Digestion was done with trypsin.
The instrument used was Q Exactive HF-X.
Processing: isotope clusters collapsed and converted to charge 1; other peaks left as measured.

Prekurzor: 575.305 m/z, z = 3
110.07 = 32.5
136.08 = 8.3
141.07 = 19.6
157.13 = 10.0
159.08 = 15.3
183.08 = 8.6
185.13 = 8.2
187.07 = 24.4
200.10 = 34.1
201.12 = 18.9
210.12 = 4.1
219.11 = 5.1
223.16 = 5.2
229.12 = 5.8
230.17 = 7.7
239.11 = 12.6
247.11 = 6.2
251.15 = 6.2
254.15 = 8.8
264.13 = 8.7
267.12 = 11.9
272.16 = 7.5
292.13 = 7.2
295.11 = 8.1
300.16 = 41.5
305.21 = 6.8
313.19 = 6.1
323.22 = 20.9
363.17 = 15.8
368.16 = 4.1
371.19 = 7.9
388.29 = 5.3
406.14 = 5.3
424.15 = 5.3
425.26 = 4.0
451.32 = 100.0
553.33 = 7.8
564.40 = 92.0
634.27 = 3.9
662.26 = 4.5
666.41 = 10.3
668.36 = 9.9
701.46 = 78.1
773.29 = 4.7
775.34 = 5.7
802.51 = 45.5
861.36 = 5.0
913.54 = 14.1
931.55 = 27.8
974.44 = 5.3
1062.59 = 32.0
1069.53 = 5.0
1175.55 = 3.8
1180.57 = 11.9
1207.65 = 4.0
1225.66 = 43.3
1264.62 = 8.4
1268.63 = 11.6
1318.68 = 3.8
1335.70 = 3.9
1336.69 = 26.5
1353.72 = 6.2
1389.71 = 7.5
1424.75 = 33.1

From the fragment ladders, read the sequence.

The precursor ion at m/z 575.305 carries charge 3+, so its neutral mass is 1722.893 Da.

For the y series, read from the C-terminus and start from water plus a proton (19.018):
y1 451.32: +432.30 = K(+304.21)
y2 564.40: +113.08 = L/I
y3 701.46: +137.06 = H
y4 802.51: +101.05 = T
y5 931.55: +129.04 = E
y6 1062.59: +131.04 = M
y7 1225.66: +163.07 = Y
y8 1353.72: +128.06 = Q
y9 1424.75: +71.03 = A
Intact peptide (MH+) less the final y ion: 299.15 = maybe L/I + W; order not shown

In the b series, reading runs from the N-terminus and begins at a proton (1.007):
b? 187.07: +186.06 = maybe W, or A + D, or E + G; order not shown
b? 300.16: +113.09 = L/I
b? 371.19: +71.03 = A

These steps get as far as [gap 186.06]LAQYMETHLK(tmtpro), leaving the gaps open. Any L could be I.

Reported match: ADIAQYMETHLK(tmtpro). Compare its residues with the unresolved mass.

186.06 = AD (calculated 186.064)
Calculated mass 1722.894 Da; observed 1722.893 Da.

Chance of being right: 99%
Annotation: y_1 at 451.32; y_2 at 564.40; y_3 at 701.46; y_4 at 802.51; y_5 at 931.55; y_6 at 1062.59; y_7 at 1225.66; y_8 at 1353.72; y_9 at 1424.75; b_2 at 187.07; b_3 at 300.16; b_4 at 371.19; y_5-H2O at 913.54; y_7-H2O at 1207.65; y_8-H2O at 1335.70; y_8-NH3 at 1336.69; y_8-H2O++ at 668.36; b_7-H2O at 775.34; a_2 at 159.08; a_3 at 272.16; int. IA-CO at 157.13; int. IA at 185.13; int. AQ at 200.10; int. DI-CO at 201.12; int. HL-CO at 223.16; int. DI at 229.12; int. TH at 239.11; int. HL at 251.15; int. QY-CO at 264.13; int. YM-CO at 267.12; int. QY at 292.13; int. YM at 295.11; int. IAQ at 313.19; int. AQY at 363.17; int. ETH at 368.16; int. YME-H2O at 406.14; int. YME at 424.15; immonium H at 110.07; immonium Y at 136.08; intact tag at 305.21